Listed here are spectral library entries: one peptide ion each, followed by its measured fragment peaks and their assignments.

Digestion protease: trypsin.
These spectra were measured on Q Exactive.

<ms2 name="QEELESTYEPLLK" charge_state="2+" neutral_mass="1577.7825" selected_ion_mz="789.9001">
<ions>
  <peak Mz="110.072" height="20"/>
  <peak Mz="120.081" height="43"/>
  <peak Mz="129.102" height="58" ion="y1-18"/>
  <peak Mz="130.086" height="28" ion="y1-17"/>
  <peak Mz="133.043" height="12"/>
  <peak Mz="136.076" height="59" ion="immonium Y"/>
  <peak Mz="147.113" height="47" ion="y1"/>
  <peak Mz="157.134" height="29"/>
  <peak Mz="159.076" height="11"/>
  <peak Mz="159.092" height="46"/>
  <peak Mz="169.097" height="21"/>
  <peak Mz="175.119" height="10"/>
  <peak Mz="178.053" height="22"/>
  <peak Mz="185.165" height="24"/>
  <peak Mz="195.077" height="12"/>
  <peak Mz="203.783" height="13"/>
  <peak Mz="203.790" height="93"/>
  <peak Mz="203.796" height="15"/>
  <peak Mz="203.800" height="18"/>
  <peak Mz="203.804" height="21"/>
  <peak Mz="211.144" height="32" ion="internal-PL"/>
  <peak Mz="213.087" height="30"/>
  <peak Mz="230.114" height="31" ion="a2"/>
  <peak Mz="240.098" height="19" ion="b2-18"/>
  <peak Mz="241.082" height="63" ion="b2-17"/>
  <peak Mz="243.134" height="28" ion="internal-EL"/>
  <peak Mz="258.108" height="35" ion="b2"/>
  <peak Mz="260.197" height="52" ion="y2"/>
  <peak Mz="304.330" height="12"/>
  <peak Mz="324.228" height="21" ion="internal-PLL"/>
  <peak Mz="369.140" height="23" ion="b3-18"/>
  <peak Mz="370.125" height="50" ion="b3-17"/>
  <peak Mz="387.151" height="19" ion="b3"/>
  <peak Mz="470.334" height="100" ion="y4"/>
  <peak Mz="762.439" height="12" ion="y6"/>
  <peak Mz="863.486" height="10" ion="y7"/>
  <peak Mz="950.518" height="50" ion="y8"/>
  <peak Mz="1079.559" height="29" ion="y9"/>
  <peak Mz="1091.449" height="12" ion="b9-18"/>
  <peak Mz="1369.633" height="12"/>
</ions>
</ms2>
Match confidence: very high, 99%